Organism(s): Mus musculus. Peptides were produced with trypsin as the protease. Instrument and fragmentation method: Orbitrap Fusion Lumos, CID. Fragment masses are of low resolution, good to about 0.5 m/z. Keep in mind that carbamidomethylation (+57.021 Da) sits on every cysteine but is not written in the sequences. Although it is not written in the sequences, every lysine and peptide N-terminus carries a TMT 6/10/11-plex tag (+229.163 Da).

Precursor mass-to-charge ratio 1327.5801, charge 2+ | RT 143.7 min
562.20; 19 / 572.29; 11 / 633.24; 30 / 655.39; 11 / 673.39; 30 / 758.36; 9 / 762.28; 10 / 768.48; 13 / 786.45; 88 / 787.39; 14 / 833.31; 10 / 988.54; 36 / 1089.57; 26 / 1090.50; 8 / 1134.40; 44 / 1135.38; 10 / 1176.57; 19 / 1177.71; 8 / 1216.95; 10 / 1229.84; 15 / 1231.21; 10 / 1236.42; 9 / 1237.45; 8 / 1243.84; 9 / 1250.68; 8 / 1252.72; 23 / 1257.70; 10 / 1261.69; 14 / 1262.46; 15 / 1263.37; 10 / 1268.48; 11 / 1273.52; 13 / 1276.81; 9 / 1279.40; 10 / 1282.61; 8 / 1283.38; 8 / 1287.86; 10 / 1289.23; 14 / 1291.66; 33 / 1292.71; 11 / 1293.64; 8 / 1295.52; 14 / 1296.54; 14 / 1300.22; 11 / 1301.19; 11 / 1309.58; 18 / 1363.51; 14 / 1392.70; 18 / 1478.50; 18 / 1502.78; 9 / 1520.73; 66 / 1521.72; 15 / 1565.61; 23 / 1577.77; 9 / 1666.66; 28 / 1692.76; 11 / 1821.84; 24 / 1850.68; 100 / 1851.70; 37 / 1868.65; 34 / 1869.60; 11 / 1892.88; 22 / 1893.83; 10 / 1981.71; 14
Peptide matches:
1) DNLTLW[Oxidation]TSDTQGDEAEAGEGGEN: probable, 90%
PTMs: oxidation on W6 | Calculated monoisotopic mass: 2653.1466 Da | Precursor error: -0.4 ppm | Cleavages seen: 15 of 22 | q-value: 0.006 | Taxon: Mus musculus | Measured neutral mass: 2653.146 Da | Residues the ladder does not order: D1-L3, G18-N23
Fragment ions: 786.45 -> b5 | 1520.73 -> b11 | 1134.40 -> y12 | 988.54 -> b6 | 1868.65 -> y18 | 1291.66 -> b9 | 673.39 -> b4 | 633.24 -> y7 | 1666.66 -> y17 | 1089.57 -> b7 | 1821.84 -> b14 | 1565.61 -> y16 | 1892.88 -> b15 | 1176.57 -> b8 | 562.20 -> y6 | 1392.70 -> b10 | 1478.50 -> y15 | 1262.46 -> y13 | 1521.72 -> b11 isotope | 1363.51 -> y14 | 1981.71 -> y19 | 787.39 -> b5 isotope | 768.48 -> b5-H2O | 1869.60 -> y18 isotope | 1292.71 -> b9 isotope | 655.39 -> b4-H2O | 572.29 -> b3 | 1692.76 -> b13 | 1893.83 -> b15 isotope | 1135.38 -> y12 isotope | 833.31 -> y9 | 762.28 -> y8 | 1263.37 -> y13 isotope | 758.36 -> a5 | 1577.77 -> b12 | 1502.78 -> b11-H2O | 1177.71 -> b8 isotope | 1090.50 -> b7 isotope